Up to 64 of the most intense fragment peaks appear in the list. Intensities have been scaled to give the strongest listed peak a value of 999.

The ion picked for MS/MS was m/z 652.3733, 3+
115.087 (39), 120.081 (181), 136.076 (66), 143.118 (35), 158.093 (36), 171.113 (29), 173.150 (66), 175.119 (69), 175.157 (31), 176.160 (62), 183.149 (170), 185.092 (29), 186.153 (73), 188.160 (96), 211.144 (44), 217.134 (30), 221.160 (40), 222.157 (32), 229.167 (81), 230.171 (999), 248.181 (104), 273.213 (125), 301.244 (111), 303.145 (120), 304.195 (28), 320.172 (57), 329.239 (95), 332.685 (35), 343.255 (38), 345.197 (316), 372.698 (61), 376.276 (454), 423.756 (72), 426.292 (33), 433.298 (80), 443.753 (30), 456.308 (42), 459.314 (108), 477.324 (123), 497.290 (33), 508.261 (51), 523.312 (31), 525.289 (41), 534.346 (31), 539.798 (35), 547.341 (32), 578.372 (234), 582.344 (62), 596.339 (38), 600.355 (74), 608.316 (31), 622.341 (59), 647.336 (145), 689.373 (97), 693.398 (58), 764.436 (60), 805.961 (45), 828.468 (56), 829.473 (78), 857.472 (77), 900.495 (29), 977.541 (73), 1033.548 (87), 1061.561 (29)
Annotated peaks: intact tag at 230.171, y1 at 376.276, b1 at 345.197, y3 at 578.372, Imm-F at 120.081, b3-NH3 at 647.336, y2 at 477.324, y2-H2O at 459.314, b10++ at 689.373, b5-NH3 at 857.472, Imm-Y at 136.076, b4-NH3++ at 372.698, y5 at 764.436, y4 at 693.398, b2 at 508.261, y12++ at 805.961, b8++ at 596.339, b3++ at 332.685, b7++ at 539.798, b7-NH3 at 1061.561
First choice: [+229.1629]-DYRPIFGLADTTK[+229.1629] (0.99)
Modifications: a TMT 6/10/11-plex tag on the N-terminus and a TMT 6/10/11-plex tag on K13 | Molecular formula: C84[13C]8H145N19[15N]2O25 | Calculated monoisotopic mass: 1954.0930 Da | Precursor mass error: +2.6 ppm | Matched intensity: 55% | Backbone bonds with an ion: 9 of 12 | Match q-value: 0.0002 | Source protein: Flavin-containing monooxygenase (EMIHUDRAFT_413815, R1CZQ0) | Location: 495-507 | Order taken from the database: P4-G7

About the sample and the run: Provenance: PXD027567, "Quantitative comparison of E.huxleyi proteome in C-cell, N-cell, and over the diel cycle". Sample from Emiliania huxleyi. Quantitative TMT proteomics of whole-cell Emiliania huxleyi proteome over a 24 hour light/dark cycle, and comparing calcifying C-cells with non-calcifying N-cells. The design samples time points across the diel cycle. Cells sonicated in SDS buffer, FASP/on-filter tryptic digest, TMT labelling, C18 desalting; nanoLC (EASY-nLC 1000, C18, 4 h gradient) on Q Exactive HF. The proteins had been digested by trypsin. Instrument: Q Exactive HF; fragmentation: HCD.